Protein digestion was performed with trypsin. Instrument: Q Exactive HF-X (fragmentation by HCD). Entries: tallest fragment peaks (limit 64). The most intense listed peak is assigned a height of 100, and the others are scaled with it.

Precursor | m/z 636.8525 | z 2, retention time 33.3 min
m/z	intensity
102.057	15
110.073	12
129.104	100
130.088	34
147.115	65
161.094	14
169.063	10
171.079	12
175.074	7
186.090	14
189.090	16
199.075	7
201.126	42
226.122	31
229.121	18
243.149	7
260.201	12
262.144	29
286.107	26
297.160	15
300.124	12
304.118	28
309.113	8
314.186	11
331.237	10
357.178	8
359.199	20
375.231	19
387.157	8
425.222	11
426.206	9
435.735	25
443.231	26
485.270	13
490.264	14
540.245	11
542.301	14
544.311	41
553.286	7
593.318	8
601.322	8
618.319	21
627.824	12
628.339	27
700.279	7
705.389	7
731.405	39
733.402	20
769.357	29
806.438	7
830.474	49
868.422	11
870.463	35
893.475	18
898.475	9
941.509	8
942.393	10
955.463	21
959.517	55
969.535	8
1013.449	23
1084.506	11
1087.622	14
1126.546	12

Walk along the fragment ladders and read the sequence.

The 2+ precursor at m/z 636.8525 corresponds to a neutral mass of 1271.690 Da.

y series, reading in from the C-terminus, initial value water plus a proton (19.018):
y1 147.115: +128.097 = K
y2 262.144: +115.029 = D
y3 375.231: +113.087 = L/I
y5 618.319: +243.088 = a mass that would fit D + Q, or E + N, or G + W
y6 731.405: +113.086 = L/I
y7 830.474: +99.069 = V
y8 959.517: +129.043 = E
y9 1087.622: +128.105 = K
Gap from the last y ion to MH+: 185.08 = a mass that would fit A + N, or G + Q

For the b series, read from the N-terminus and start from a proton (1.007):
b2 186.090: +185.083 = a mass that would fit A + N, or G + Q
b3 314.186: +128.096 = K
b4 443.231: +129.045 = E
b5 542.301: +99.070 = V
b ion 898.475: +356.174 = a gap that this step does not resolve
What remains between the final b ion and the whole peptide (MH+, less water)? 356.21 = a gap that this step does not resolve

Combined: <185.083>KEVL<243.088>LDK. These steps give only the mass of each gap. I and L are not distinguished.

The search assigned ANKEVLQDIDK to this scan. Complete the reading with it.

AN weighs 185.080, for the gap of 185.083.
QD weighs 243.086, for the gap of 243.088.
The whole peptide comes to 1271.672 Da, against 1271.690 measured.

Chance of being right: 99%
Peaks accounted for: imm(E) = 102.057; y1-H2O = 129.104; y1-NH3 = 130.088; y1 = 147.115; b2-NH3 = 169.063; b2 = 186.090; int EV-CO = 201.126; int EV = 229.121; int NK = 243.149; y2 = 262.144; b3-NH3 = 297.160; b3 = 314.186; y3 = 375.231; b4-H2O = 425.222; b4-NH3 = 426.206; b4 = 443.231; b5 = 542.301; y9++ = 544.311; y5 = 618.319; prec-NH3++ = 628.339; y6 = 731.405; y7 = 830.474; b8 = 898.475; y8-H2O = 941.509; y8 = 959.517; y9 = 1087.622